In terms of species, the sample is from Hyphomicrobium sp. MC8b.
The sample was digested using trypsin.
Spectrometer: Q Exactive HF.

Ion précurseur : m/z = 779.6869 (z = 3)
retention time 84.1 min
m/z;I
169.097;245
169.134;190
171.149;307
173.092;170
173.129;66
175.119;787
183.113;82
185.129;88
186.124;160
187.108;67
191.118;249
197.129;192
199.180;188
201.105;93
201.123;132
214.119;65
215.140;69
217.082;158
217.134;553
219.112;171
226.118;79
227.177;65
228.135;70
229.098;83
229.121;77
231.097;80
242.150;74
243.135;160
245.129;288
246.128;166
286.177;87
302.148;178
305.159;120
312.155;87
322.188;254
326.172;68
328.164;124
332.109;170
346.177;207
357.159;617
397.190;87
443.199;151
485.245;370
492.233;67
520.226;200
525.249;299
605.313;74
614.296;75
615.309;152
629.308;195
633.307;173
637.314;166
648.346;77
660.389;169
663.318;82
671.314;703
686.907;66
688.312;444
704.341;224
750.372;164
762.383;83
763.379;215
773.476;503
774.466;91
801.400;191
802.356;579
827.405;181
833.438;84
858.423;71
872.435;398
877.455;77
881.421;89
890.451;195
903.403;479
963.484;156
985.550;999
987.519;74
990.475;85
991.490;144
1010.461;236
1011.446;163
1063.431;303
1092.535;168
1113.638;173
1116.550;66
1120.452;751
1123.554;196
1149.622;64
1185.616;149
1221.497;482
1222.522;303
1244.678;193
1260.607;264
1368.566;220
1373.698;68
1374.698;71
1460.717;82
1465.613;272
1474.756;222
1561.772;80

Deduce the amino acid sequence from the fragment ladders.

The precursor sits at m/z 779.6869 with charge 3+, so the neutral mass is 2336.039 Da.

y ions: C-terminus first, starting mass water plus a proton (19.018):
y1 175.119: +156.101 = R
y2 322.188: +147.069 = F
y3 485.245: +163.057 = Y
y4 614.296: +129.051 = E
y5 671.314: +57.018 = G
y6 802.356: +131.042 = M
y7 903.403: +101.047 = T
y8 1063.431: +160.028 = C(+57.02)
y9 1120.452: +57.021 = G
y10 1221.497: +101.045 = T
y11 1368.566: +147.069 = F
y12 1465.613: +97.047 = P
Interval from the last y ion to the full peptide (MH+): 871.43 = a gap that this step does not resolve

We read the b series from the N-terminus, starting from a proton (1.007):
b2 169.097: +168.090 = a gap (could be A + P, in either order)
b4 397.190: +228.093 = a gap (could be D + L/I, or E + V, or M + P, or N + N, in either order)
b5 525.249: +128.059 = Q
b6 688.312: +163.063 = Y
b7 801.400: +113.088 = L/I
b8 872.435: +71.035 = A
b10 1116.550: +244.115 = a gap (could be F + P, or L/I + M, in either order)

So far the sequence reads [gap 168.090][gap 228.093]QYLAPFTGC[Carbamidomethyl]TMGEYFR, with masses in place of the unread parts. Read L as L or I.

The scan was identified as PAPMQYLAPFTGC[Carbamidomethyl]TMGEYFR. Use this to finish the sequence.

Gap 168.090 -> PA (168.090)
Gap 228.093 -> PM (228.093)
Its calculated mass is 2336.043 Da, and the precursor gives 2336.039.

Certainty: near certain
Ion assignments: 175.119 y1+, 1120.452 y9+, 671.314 y5+, 357.159 internal PMQ, 802.356 y6+, 1221.497 y10+, 903.403 y7+, 688.312 b6+, 872.435 b8+, 485.245 y3+, 1063.431 y8+, 525.249 b5+, 1465.613 y12+, 322.188 y2+, 169.097 b2+, 704.341 internal PMQYLA, 1368.566 y11+, 346.177 internal PFT, 520.226 internal PMQY, 801.400 b7+, 633.307 internal PMQYL, 443.199 y7-H2O++, 328.164 internal PFT-H2O, 305.159 y2-NH3+, 397.190 b4+, 614.296 y4+, 1116.550 b10+